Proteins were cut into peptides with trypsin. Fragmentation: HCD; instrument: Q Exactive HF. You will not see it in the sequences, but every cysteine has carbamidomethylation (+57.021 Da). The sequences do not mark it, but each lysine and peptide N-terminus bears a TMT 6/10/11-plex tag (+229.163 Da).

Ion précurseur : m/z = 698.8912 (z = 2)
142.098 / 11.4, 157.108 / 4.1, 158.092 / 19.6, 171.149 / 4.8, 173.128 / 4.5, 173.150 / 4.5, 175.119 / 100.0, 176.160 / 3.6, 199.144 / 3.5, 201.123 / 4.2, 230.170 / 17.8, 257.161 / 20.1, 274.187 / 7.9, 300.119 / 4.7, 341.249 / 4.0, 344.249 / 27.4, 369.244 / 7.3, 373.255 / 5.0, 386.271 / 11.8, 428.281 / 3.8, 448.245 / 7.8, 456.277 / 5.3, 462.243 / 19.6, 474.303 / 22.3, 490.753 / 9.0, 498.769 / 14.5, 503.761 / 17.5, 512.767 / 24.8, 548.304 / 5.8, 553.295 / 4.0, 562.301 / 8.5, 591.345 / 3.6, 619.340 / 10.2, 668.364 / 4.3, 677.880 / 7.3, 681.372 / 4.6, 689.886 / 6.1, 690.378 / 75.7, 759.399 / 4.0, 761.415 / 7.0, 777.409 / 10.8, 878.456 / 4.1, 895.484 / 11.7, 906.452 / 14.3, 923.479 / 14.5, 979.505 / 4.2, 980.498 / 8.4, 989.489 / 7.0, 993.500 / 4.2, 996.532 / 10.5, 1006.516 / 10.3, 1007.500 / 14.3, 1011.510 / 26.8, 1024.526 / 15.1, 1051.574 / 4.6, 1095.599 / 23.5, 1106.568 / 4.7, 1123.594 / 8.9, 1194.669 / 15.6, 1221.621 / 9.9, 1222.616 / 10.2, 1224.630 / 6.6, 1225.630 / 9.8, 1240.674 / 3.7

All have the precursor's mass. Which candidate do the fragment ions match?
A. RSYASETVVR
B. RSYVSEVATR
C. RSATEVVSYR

(A)
Number of matched b and y ions: 14 for A, 4 for B and 3 for C.

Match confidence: very strong, 99%
Annotation: 175.119 y1; 274.187 y2; 373.255 y3; 474.303 y4; 690.378 y6; 761.415 y7; 1011.510 y9; 386.271 b1; 923.479 b6; 462.243 b6(2+); 1024.526 b7; 512.767 b7(2+); 1123.594 b8; 562.301 b8(2+); 157.108 y1-H2O; 158.092 y1-NH3; 257.161 y2-NH3; 993.500 y9-H2O; 456.277 b2-NH3; 619.340 b3-NH3; 777.409 b5-NH3; 906.452 b6-NH3; 1006.516 b7-H2O; 1007.500 b7-NH3; 503.761 b7-H2O(2+); 1106.568 b8-NH3; 553.295 b8-H2O(2+); 895.484 a6; 996.532 a7; 1095.599 a8; 689.886 precursor-H2O(2+); 171.149 internal VV-CO; 173.128 internal TV-CO; 199.144 internal VV; 201.123 internal TV; 230.170 whole tag